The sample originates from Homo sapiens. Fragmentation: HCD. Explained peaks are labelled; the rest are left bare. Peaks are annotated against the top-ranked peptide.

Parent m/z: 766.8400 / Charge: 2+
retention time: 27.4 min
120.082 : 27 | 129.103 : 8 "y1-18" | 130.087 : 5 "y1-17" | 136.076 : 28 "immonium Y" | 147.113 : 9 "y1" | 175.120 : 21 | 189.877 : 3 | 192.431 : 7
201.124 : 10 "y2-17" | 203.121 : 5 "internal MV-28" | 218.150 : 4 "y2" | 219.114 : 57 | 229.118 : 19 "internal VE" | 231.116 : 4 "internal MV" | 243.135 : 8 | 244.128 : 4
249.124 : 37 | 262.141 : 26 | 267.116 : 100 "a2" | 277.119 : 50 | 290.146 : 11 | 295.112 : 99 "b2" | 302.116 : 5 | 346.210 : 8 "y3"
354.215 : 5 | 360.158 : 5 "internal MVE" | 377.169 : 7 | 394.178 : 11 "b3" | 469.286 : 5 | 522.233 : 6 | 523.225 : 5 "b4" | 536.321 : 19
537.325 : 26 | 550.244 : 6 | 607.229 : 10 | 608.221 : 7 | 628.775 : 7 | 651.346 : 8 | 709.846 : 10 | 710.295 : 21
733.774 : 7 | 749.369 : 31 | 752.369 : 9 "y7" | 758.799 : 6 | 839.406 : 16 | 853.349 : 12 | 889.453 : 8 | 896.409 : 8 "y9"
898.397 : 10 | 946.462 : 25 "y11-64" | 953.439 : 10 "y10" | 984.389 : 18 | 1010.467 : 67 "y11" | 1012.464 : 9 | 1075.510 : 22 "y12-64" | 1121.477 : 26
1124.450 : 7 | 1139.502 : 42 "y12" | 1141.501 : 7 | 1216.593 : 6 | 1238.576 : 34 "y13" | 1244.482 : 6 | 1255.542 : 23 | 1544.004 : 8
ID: YMVEGGGSSTM[+15.9949]AQAK
Certainty: secure
Not ruled out: none
Elemental formula: C62H101N17O24S2
Share of listed intensity explained: 47%
From protein: Uroporphyrinogen decarboxylase (UROD, P06132)
Organism: Homo sapiens
Neutral mass: 1531.665 Da
Order taken from the database: Y1-M2, G7-S8, S9-A12